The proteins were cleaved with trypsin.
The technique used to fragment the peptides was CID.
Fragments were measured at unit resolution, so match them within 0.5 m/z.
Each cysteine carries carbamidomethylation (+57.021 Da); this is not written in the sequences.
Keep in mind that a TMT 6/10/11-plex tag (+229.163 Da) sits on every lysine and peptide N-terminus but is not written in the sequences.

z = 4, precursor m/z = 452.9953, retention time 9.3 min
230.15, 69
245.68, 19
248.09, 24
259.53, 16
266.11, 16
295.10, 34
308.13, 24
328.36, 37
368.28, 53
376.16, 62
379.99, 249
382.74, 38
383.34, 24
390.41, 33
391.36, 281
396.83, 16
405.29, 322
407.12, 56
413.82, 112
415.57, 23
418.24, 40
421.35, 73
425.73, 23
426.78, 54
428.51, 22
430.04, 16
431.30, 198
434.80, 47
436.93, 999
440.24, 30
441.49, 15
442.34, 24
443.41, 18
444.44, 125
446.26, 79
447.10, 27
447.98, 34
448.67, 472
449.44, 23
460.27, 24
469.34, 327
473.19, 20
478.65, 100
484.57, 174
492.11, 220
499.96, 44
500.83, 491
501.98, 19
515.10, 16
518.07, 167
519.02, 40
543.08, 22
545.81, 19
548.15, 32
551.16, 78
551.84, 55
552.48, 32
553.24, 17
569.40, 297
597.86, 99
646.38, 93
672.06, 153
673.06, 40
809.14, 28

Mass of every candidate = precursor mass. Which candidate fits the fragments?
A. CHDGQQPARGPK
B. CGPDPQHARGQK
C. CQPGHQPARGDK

Choice C (CQPGHQPARGDK). How many b and y ions match? 11 for A, 4 for B and 21 for C.

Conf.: 99%
Annotated peaks: 376.16 y1 | 548.15 y3 | 436.93 y6²⁺ | 500.83 y7²⁺ | 569.40 y8²⁺ | 379.99 y8³⁺ | 597.86 y9²⁺ | 646.38 y10²⁺ | 431.30 y10³⁺ | 518.07 b2 | 672.06 b4 | 809.14 b5 | 405.29 b5²⁺ | 469.34 b6²⁺ | 478.65 b11³⁺ | 473.19 y2-H2O | 492.11 y7-NH3²⁺ or y7-H2O²⁺ | 448.67 parent-H2O⁴⁺ | 519.02 b2+i | 673.06 b4+i